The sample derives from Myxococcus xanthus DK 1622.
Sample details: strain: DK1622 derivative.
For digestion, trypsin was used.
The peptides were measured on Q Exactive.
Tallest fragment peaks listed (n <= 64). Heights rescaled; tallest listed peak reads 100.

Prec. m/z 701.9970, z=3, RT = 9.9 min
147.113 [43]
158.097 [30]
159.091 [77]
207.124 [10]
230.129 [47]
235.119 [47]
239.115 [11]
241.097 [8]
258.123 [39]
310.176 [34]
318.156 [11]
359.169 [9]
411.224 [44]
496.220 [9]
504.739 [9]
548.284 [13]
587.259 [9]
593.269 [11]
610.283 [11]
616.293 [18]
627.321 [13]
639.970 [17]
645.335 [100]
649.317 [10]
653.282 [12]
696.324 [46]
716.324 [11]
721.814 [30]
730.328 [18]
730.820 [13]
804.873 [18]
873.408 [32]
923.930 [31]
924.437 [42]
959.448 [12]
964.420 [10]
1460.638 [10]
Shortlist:
* WATHGRPSDENAHPHTYK, confident
Theoretical neutral mass: 2102.9671 Da
Error: +1.0 ppm
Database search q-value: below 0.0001
Measured neutral mass: 2102.969 Da
Annotated peaks:
147.113: y1
159.091: imm(W)
207.124: internal HP-CO
230.129: a2
235.119: internal HP
239.115: internal TH
258.123: b2
310.176: y2
359.169: b3
411.224: y3
496.220: b9-NH3++
504.739: b9++
548.284: y4
616.293: y16+++
627.321: y5-H2O
639.970: y17+++
645.335: y5
653.282: b12-NH3++
696.324: parent-NH3+++
721.814: b13-NH3++
730.328: b13++
804.873: y14++
873.408: y15++
923.930: y16++
924.437: y16++ isotope
959.448: y17++